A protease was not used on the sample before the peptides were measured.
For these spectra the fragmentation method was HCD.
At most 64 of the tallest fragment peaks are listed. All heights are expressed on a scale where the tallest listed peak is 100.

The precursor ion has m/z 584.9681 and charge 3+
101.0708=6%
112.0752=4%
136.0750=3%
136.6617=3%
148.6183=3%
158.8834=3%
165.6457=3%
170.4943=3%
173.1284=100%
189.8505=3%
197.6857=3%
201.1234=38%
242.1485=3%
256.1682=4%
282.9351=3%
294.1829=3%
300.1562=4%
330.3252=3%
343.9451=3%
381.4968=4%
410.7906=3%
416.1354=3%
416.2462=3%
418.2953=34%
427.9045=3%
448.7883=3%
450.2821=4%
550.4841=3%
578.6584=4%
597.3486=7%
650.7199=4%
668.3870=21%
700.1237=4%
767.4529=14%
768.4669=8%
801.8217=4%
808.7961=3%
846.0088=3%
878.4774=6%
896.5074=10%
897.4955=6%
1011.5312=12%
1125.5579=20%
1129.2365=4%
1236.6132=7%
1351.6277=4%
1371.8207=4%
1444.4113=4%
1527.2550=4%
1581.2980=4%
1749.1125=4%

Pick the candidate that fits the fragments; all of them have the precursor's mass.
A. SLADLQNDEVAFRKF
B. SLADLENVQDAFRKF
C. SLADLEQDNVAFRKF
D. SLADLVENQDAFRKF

SLADLQNDEVAFRKF, option A. b and y ions matched to peaks: 9 for A, 5 for B, 6 for C and 5 for D.

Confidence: 99%
Peak annotations:
m/z 173.1284: a2
m/z 201.1234: b2
m/z 668.3870: y5
m/z 1125.5579: y9
m/z 767.4529: y6
m/z 1011.5312: y8
m/z 896.5074: y7
m/z 597.3486: y4
m/z 1236.6132: y10-NH3
m/z 878.4774: y7-H2O
m/z 101.0708: imm(Q)
m/z 300.1562: LAD internal
m/z 450.2821: y3
m/z 242.1485: LQ internal
m/z 294.1829: y2